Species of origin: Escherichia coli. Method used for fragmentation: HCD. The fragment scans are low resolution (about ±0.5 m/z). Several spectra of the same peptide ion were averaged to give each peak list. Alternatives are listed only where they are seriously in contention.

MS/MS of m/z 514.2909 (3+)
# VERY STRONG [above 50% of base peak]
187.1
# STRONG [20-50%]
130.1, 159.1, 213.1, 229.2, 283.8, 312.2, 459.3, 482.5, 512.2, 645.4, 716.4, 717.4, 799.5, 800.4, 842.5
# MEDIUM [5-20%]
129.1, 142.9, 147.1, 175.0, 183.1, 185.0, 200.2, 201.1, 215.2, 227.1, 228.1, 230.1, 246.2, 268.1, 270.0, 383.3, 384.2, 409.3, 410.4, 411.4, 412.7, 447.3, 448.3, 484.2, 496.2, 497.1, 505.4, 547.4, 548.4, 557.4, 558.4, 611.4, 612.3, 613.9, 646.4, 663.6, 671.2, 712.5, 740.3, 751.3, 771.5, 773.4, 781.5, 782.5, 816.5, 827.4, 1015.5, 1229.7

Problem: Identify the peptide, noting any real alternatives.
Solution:
#1 TIPDVAEVASVGGVVK (almost certain, 99%)

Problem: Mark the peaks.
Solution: 147.1 is y1 +K | 246.2 is y2 +V | 459.3 is y5 +GGV | 558.4 is y6 +V | 645.4 is y7 +S | 716.4 is y8 +A | 1015.5 is y11 +AEV | 1229.7 is y13 +DV | 215.2 is b2 +TI | 312.2 is b3 +P | 129.1 is y1-H2O | 130.1 is y1-NH3 | 229.2 is y2-NH3 | 409.3 is b4-H2O | 187.1 is a2 | 646.4 is y7 isotope

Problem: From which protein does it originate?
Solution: Cation efflux system protein CusA (cusA, P38054), residues 170 to 185.

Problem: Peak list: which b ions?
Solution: b2 and b3.

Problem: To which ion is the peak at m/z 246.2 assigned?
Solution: m/z 246.2: y2, the last 2 residues (VK), charge 1+.

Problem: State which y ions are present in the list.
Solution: y1, y2, y5, y6, y7, y8, y11 and y13.